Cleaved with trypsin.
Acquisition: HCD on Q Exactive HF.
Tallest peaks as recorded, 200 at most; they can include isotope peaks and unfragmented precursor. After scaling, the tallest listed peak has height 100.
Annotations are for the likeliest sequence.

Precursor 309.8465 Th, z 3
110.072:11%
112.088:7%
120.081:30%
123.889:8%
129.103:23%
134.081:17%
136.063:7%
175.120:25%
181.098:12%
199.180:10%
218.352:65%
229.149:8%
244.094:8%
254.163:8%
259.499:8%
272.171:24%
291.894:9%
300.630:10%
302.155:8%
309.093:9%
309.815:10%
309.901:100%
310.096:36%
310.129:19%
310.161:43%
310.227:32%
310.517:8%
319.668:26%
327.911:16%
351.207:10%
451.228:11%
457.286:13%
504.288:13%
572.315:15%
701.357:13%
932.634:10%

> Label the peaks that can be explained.
| m/z | ion |
|---|---|
| 175.120 | y1 +R |
| 272.171 | y2 +P |
| 457.286 | y3 +K[+57.0215] |
| 229.149 | y3²⁺ |
| 572.315 | y4 +D |
| 701.357 | y5 +E |
| 254.163 | y2-H2O |
| 199.180 | a2 |
| 112.088 | imm R-NH3 |

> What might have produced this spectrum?
LIEDK[+57.0215]PR
ID confidence: 85%
Could also be: other 15%

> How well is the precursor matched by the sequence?
Calculation gives m/z 309.8468, hence an error of -0.9 ppm.